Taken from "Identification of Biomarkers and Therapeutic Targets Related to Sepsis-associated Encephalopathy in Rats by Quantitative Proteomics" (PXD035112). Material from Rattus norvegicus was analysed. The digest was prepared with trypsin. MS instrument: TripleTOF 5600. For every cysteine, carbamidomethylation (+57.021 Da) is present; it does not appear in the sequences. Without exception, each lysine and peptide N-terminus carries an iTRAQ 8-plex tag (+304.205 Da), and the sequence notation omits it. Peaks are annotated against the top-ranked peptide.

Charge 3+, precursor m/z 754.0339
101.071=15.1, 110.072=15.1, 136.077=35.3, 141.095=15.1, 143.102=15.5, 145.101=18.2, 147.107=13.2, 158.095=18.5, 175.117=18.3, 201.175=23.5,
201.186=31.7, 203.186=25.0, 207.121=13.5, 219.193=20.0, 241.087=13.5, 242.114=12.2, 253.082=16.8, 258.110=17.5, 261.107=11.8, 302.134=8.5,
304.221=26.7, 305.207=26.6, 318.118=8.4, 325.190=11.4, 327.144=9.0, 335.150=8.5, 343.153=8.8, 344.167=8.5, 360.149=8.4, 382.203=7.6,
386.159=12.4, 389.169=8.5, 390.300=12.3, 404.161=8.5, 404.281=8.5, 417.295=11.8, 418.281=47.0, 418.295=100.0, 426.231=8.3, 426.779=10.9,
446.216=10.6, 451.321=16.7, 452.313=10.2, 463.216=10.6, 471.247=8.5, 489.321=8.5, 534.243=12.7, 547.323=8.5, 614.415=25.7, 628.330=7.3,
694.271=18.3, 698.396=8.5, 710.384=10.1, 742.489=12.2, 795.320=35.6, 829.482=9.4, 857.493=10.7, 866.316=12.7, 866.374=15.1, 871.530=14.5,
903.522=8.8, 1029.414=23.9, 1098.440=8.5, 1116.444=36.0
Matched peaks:
175.117	y1
335.150	y2
463.216	y3
534.243	y4
694.271	y5
795.320	y6
866.374	y7
1029.414	y8
1116.444	y9
418.295	b1
614.415	b3
742.489	b4
871.530	b5
158.095	y1-NH3
318.118	y2-NH3
1098.440	y9-H2O
390.300	a1
404.161	int(ATCA)
101.071	imm(Q)
136.077	imm(Y)
Ranked matches:
  LPVQECLSYATCAQCR - 0.99
Mods: only the fixed ones
Calculated mass: 2259.0753 Da
Precursor mass error: +2.0 ppm
Matched intensity: 42%
From protein: Plexin-B2 (Plxnb2, A6K7K6)
Taxon: Rattus norvegicus
Order not shown by the fragments: P2-V3, C6-L7